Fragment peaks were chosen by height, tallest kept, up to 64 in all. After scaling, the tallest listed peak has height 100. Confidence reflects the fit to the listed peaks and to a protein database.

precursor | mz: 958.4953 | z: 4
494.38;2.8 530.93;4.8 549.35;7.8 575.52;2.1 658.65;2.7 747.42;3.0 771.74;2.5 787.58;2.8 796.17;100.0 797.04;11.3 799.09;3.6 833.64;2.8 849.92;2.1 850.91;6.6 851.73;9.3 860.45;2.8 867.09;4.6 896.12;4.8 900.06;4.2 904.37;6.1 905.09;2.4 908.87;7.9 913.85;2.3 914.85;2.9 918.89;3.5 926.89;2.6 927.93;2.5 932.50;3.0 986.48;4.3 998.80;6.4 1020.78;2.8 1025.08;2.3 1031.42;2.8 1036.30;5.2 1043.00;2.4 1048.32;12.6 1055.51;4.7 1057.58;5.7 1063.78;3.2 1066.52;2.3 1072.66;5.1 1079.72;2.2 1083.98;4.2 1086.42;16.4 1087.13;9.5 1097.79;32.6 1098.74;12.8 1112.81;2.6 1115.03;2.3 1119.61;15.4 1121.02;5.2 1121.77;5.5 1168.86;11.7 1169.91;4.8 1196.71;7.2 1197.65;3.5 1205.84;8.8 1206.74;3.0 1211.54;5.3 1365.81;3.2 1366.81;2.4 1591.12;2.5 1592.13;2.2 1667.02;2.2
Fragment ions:
y10: 1097.79
y11: 1196.71
y15: 1591.12
y15++: 796.17
y18++: 998.80
y29+++: 1086.42
y30+++: 1119.61
b5: 575.52
y10-H2O: 1079.72
b18-H2O++ or y28+++: 1048.32
y10 isotope: 1098.74
y11 isotope: 1197.65
y15 isotope: 1592.13
Plausible peptides:
  SIQFVDWC(cam)PTGFKVGINYQPPTVVPGGDLAK(cam)VQR [0.35]

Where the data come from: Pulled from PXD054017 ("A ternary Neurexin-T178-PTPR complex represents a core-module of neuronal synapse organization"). Organisms in this study: Mus musculus and Rattus norvegicus. Sample conditions: material: brain membrane fraction; treatment: affinity purification with anti-RTN4R; method: Orbitrap Elite, CID top10. Enzymatic digestion was performed using trypsin. Fragment tolerance: 0.5 m/z.